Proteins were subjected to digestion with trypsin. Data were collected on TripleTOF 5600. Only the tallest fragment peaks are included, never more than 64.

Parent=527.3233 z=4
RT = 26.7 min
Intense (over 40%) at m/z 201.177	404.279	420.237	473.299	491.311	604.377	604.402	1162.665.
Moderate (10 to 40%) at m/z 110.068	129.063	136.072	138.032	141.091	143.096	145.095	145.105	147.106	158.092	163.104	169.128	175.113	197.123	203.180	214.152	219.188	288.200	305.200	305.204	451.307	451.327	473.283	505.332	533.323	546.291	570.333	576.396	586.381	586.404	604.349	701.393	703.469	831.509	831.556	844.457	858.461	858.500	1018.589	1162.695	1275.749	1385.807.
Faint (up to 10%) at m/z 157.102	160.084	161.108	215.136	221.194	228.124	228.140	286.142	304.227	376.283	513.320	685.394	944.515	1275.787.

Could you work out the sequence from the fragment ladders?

The precursor ion at m/z 527.3233 carries charge 4+, so its neutral mass is 2105.264 Da.

In the y series, reading runs from the C-terminus and begins at water plus a proton (19.018):
y2 288.200: +269.182 = perhaps L/I + R (order unknown)
y4 546.291: +258.091 = tentatively E + E
y(n) 1162.665: +616.374 = a stretch of undetermined residues
y(n) 1275.749: +113.084 = L/I
End of the y ladder to MH+: 830.52 = a stretch of undetermined residues

b ions read from the N-terminal end; the starting point is a proton (1.007):
b1 404.279: +403.272 = V with the terminal +304.21
b2 491.311: +87.032 = S
b3 604.402: +113.091 = L/I
b4 703.469: +99.067 = V
b5 831.509: +128.040 = Q

From these steps alone: [iTRAQ8plex]-VSLVQL[616.374 Da][258.091 Da][269.182 Da]. L is written for L/I.

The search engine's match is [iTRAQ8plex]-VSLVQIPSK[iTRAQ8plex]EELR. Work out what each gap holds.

PSK[iTRAQ8plex] accounts for the 616.374 gap (calc. 616.385).
EE accounts for the 258.091 gap (calc. 258.085).
LR accounts for the 269.182 gap (calc. 269.185).
Peptide mass: 2105.267 Da (calculated).

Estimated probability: 0.99
Fragment matches: 158.092 is y1-NH3, 288.200 is y2, 376.283 is a1, 404.279 is b1, 473.299 is b2-H2O, 491.311 is b2, 533.323 is y6²⁺, 546.291 is y4, 576.396 is a3, 586.381 is b3-H2O, 604.402 is b3, 703.469 is b4, 831.509 is b5, 1162.665 is y7, 1275.749 is y8, 1385.807 is y9-H2O